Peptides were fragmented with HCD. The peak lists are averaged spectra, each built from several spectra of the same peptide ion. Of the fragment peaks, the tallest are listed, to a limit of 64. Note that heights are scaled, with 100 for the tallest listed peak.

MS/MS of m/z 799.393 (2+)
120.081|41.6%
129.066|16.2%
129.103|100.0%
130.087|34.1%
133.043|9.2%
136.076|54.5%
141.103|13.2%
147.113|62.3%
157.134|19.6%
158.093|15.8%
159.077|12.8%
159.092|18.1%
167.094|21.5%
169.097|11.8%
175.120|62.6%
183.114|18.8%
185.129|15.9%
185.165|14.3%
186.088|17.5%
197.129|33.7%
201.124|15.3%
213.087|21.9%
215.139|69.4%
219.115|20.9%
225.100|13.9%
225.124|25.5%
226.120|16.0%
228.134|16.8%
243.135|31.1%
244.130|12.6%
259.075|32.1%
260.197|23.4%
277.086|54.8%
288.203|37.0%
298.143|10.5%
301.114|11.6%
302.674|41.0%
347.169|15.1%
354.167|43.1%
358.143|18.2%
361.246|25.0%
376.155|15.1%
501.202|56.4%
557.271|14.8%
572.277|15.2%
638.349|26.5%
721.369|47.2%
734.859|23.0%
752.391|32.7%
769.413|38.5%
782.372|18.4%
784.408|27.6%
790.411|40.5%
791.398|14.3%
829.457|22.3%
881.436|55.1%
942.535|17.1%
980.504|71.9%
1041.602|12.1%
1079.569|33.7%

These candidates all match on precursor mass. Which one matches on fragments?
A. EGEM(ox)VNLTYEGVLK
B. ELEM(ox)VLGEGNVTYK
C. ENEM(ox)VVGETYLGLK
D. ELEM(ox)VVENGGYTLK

D
The b and y ion matches total 3 for A, 5 for B, 3 for C and 10 for D.

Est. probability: 99%
Annotated peaks:
mz,ion
147.113,y1
260.197,y2
361.246,y3
638.349,y6
752.391,y7
881.436,y8
980.504,y9
1079.569,y10
734.859,y13(2+)
243.135,b2
129.103,y1-H2O
130.087,y1-NH3
225.124,b2-H2O
354.167,b3-H2O
501.202,b4-H2O
215.139,a2
259.075,internal EM(ox)-H2O
277.086,internal EM(ox)
301.114,internal ENG
358.143,internal EM(ox)V-H2O
376.155,internal EM(ox)V
136.076,Imm-Y